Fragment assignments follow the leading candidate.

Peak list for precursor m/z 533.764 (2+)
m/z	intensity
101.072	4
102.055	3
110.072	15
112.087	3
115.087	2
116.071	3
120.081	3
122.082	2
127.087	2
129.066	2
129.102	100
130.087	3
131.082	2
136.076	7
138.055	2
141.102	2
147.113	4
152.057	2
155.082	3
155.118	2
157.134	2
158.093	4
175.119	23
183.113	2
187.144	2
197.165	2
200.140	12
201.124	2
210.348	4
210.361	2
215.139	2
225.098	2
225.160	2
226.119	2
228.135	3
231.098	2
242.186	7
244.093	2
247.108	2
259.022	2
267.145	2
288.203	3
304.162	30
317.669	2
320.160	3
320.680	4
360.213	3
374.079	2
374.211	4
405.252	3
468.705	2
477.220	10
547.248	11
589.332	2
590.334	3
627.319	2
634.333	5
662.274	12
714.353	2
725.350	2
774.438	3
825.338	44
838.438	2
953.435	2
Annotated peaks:
825.338: y6
304.162: y2
175.119: y1
662.274: y5
547.248: y4
477.220: y7(2+)
136.076: Imm-Y
242.186: b2
158.093: y1-17
101.072: Imm-Q
102.055: Imm-E
112.087: Imm-R-17
405.252: b3
953.435: y7
468.705: y7-17(2+)
225.160: b2-17
Putative peptide: LKYDQDER, probability 99%
Modified residues: none; Formula: C45H71N13O17; Theoretical neutral mass: 1065.5091 Da; Matched intensity: 41%; Backbone bonds with an ion: 6 of 7; Order not shown by the fragments: Q5-D6

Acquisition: The sample comes from Macrostomum lignano. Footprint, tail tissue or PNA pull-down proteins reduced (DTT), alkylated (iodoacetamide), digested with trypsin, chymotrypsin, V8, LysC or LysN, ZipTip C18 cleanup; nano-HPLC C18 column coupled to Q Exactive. Sample conditions: strain: DV1. Protein digestion was performed with trypsin. Spectra from Q Exactive, fragmentation method HCD.